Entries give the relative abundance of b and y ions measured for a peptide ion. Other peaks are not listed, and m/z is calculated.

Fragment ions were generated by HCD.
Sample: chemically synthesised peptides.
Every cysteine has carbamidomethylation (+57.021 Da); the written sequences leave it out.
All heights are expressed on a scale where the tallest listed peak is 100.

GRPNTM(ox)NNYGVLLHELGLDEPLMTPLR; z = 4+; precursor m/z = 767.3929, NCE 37
175.119 [23] [y1] 193.132 [2] [y3^2+] 214.130 [9] [b2] 288.203 [2] [y2]
385.256 [34] [y3] 394.179 [2] [b7^2+] 414.244 [24] [y7^2+] 425.226 [6] [b4]
451.201 [4] [b8^2+] 486.303 [51] [y4] 526.273 [8] [b5] 532.733 [7] [b9^2+]
561.243 [7] [b10^2+] 609.305 [3] [b16^3+] 610.777 [7] [b11^2+] 617.344 [100] [y5]
649.364 [7] [y17^3+] 667.320 [7] [b12^2+] 673.309 [7] [b6] 723.862 [2] [b13^2+]
730.428 [43] [y6] 787.352 [4] [b7] 792.391 [12] [b14^2+] 810.924 [4] [y14^2+]
827.481 [61] [y7] 856.912 [17] [b15^2+] 881.449 [6] [y23^3+] 901.394 [11] [b8]
913.454 [8] [b16^2+] 941.965 [10] [b17^2+] 956.523 [6] [y8] 998.507 [6] [b18^2+]
1056.021 [17] [b19^2+] 1071.550 [5] [y9] 1120.542 [11] [b20^2+] 1220.548 [5] [b11]
1241.656 [7] [y11] 1333.632 [7] [b12] 1354.740 [8] [y12] 1446.716 [10] [b13]
1483.782 [3] [y13] 1620.841 [2] [y14]

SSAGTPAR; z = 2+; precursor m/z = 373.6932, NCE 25
175.071 [38] [b2] 175.119 [20] [y1] 303.130 [2] [b4] 330.177 [4] [y7^2+]
343.209 [38] [y3] 444.257 [14] [y4] 501.278 [78] [y5] 572.315 [100] [y6]
659.347 [6] [y7]

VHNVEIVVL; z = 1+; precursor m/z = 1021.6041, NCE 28
237.135 [27] [b2] 351.178 [34] [b3] 450.246 [37] [b4] 579.289 [66] [b5]
692.373 [99] [b6] 791.441 [100] [b7] 890.509 [55] [b8] 922.536 [2] [y8]

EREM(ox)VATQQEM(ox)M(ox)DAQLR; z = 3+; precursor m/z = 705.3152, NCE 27
175.119 [38] [y1] 281.618 [3] [b4^2+] 286.151 [6] [b2] 288.203 [45] [y2]
331.152 [9] [b5^2+] 366.671 [26] [b6^2+] 375.184 [8] [y6^2+] 415.194 [3] [b3]
416.262 [37] [y3] 417.195 [26] [b7^2+] 448.702 [46] [y7^2+] 481.224 [15] [b8^2+]
487.299 [41] [y4] 513.223 [15] [y8^2+] 545.253 [30] [b9^2+] 562.229 [20] [b4]
577.252 [24] [y9^2+] 602.326 [57] [y5] 609.775 [30] [b10^2+] 641.282 [11] [y10^2+]
661.297 [66] [b5] 683.292 [18] [b11^2+] 691.806 [12] [y11^2+] 727.324 [6] [y12^2+]
732.334 [100] [b6] 749.361 [61] [y6] 756.810 [1] [b12^2+] 776.858 [3] [y13^2+]
833.382 [74] [b7] 849.842 [5] [b14^2+] 850.376 [2] [y14^2+] 896.396 [64] [y7]
913.871 [3] [b15^2+] 914.897 [2] [y15^2+] 961.441 [94] [b8] 970.413 [4] [b16^2+]
1025.439 [63] [y8] 1089.499 [36] [b9] 1153.498 [32] [y9] 1218.542 [16] [b10]
1281.556 [4] [y10] 1365.577 [4] [b11] 1382.604 [3] [y11]

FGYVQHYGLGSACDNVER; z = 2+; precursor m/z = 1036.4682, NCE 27
175.119 [21] [y1] 304.162 [6] [y2] 368.160 [26] [b3] 467.229 [8] [b4]
517.273 [41] [y4] 595.287 [10] [b5] 732.346 [55] [b6] 739.328 [34] [y13^2+]
803.357 [19] [y14^2+] 835.357 [8] [b15^2+] 852.892 [24] [y15^2+] 863.368 [9] [y7]
895.410 [64] [b7] 934.423 [18] [y16^2+] 950.400 [9] [y8] 962.934 [9] [y17^2+]
1007.421 [58] [y9] 1065.515 [31] [b9] 1120.505 [8] [y10] 1177.527 [100] [y11]
1340.590 [79] [y12] 1477.649 [46] [y13] 1555.663 [22] [b14] 1605.707 [9] [y14]

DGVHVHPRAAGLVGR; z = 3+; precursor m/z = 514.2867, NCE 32
173.056 [3] [b2] 175.119 [11] [y1] 272.124 [3] [b3] 331.209 [1] [y3]
400.248 [2] [y8^2+] 409.183 [20] [b4] 448.775 [48] [y9^2+] 501.314 [3] [y5]
517.304 [100] [y10^2+] 549.284 [4] [b11^2+] 566.839 [87] [y11^2+] 572.352 [2] [y6]
605.826 [3] [b12^2+] 635.368 [74] [y12^2+] 643.389 [6] [y7] 645.310 [5] [b6]
655.360 [2] [b13^2+] 683.871 [2] [b14^2+] 684.902 [4] [y13^2+]

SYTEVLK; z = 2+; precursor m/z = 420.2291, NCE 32
147.113 [29] [y1] 251.103 [17] [b2] 260.197 [47] [y2] 352.150 [2] [b3]
359.265 [27] [y3] 488.308 [16] [y4] 589.356 [100] [y5] 752.419 [8] [y6]

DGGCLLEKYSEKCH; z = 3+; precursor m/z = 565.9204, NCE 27
156.077 [58] [y1] 173.056 [31] [b2] 222.605 [2] [y3^2+] 230.077 [12] [b3]
287.126 [2] [y4^2+] 316.107 [11] [y2] 330.642 [8] [y5^2+] 390.108 [20] [b4]
412.174 [15] [y6^2+] 444.202 [10] [y3] 476.221 [30] [y7^2+] 503.192 [11] [b5]
518.742 [2] [b9^2+] 540.743 [42] [y8^2+] 562.258 [5] [b10^2+] 573.245 [15] [y4]
597.285 [85] [y9^2+] 616.276 [10] [b6] 653.827 [100] [y10^2+] 660.277 [26] [y5]
733.842 [42] [y11^2+] 745.319 [8] [b7] 762.353 [65] [y12^2+] 770.842 [7] [b13^2+]
790.863 [19] [y13^2+] 823.340 [13] [y6] 873.413 [5] [b8] 951.435 [2] [y7]
1036.477 [4] [b9] 1080.478 [4] [y8]

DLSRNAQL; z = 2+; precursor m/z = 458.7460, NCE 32
132.102 [38] [y1] 229.118 [29] [b2] 260.160 [13] [y2] 329.169 [11] [b6^2+]
401.233 [2] [y7^2+] 472.251 [11] [b4] 586.294 [27] [b5] 601.342 [7] [y5]
657.331 [60] [b6] 688.374 [100] [y6] 785.390 [62] [b7]

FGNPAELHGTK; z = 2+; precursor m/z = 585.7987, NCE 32
147.113 [6] [y1] 205.097 [35] [b2] 248.160 [3] [y2] 305.182 [14] [y3]
319.140 [29] [b3] 378.206 [2] [y7^2+] 416.193 [2] [b4] 426.732 [74] [y8^2+]
442.241 [22] [y4] 483.754 [11] [y9^2+] 512.265 [4] [y10^2+] 555.325 [16] [y5]
616.273 [1] [b6] 684.367 [20] [y6] 729.357 [2] [b7] 755.405 [22] [y7]
852.457 [100] [y8] 866.416 [2] [b8] 966.500 [5] [y9] 1023.522 [10] [y10]

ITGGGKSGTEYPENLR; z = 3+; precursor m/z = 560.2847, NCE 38
175.119 [22] [y1] 215.139 [18] [b2] 288.203 [6] [y2] 314.674 [16] [y5^2+]
402.246 [22] [y3] 531.289 [17] [y4] 628.341 [100] [y5] 647.325 [6] [y11^2+]
675.836 [2] [y12^2+] 704.347 [3] [y13^2+] 732.857 [7] [y14^2+] 783.381 [9] [y15^2+]
791.405 [38] [y6] 888.442 [2] [b10] 920.447 [19] [y7] 1021.495 [13] [y8]
1078.516 [43] [y9] 1148.558 [5] [b12] 1165.548 [71] [y10] 1293.643 [2] [y11]

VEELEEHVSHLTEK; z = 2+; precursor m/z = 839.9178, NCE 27
147.113 [15] [y1] 229.118 [42] [b2] 276.155 [25] [y2] 358.161 [54] [b3]
377.203 [58] [y3] 471.245 [22] [b4] 490.287 [28] [y4] 595.278 [15] [b10^2+]
600.288 [14] [b5] 604.799 [11] [y10^2+] 627.346 [26] [y5] 651.820 [12] [b11^2+]
661.341 [54] [y11^2+] 702.344 [25] [b12^2+] 714.378 [71] [y6] 725.862 [100] [y12^2+]
729.330 [17] [b6] 766.865 [65] [b13^2+] 790.384 [41] [y13^2+] 813.446 [37] [y7]
866.389 [44] [b7] 950.505 [64] [y8] 965.457 [49] [b8] 1052.490 [22] [b9]
1079.548 [52] [y9] 1189.548 [20] [b10] 1208.591 [42] [y10] 1302.632 [43] [b11]
1321.675 [10] [y11] 1403.680 [18] [b12] 1450.717 [16] [y12]

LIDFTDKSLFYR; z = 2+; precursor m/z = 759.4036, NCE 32
175.119 [20] [y1] 227.175 [34] [b2] 338.182 [11] [y2] 342.202 [55] [b3]
407.235 [5] [y6^2+] 464.748 [4] [y7^2+] 485.251 [16] [y3] 489.271 [3] [b4]
515.272 [20] [y8^2+] 588.806 [49] [y9^2+] 590.318 [2] [b5] 598.335 [16] [y4]
646.320 [74] [y10^2+] 685.367 [60] [y5] 702.862 [37] [y11^2+] 705.345 [2] [b6]
813.462 [62] [y6] 920.472 [3] [b8] 928.489 [52] [y7] 1029.536 [65] [y8]
1033.556 [1] [b9] 1176.605 [34] [y9] 1291.632 [100] [y10] 1404.716 [4] [y11]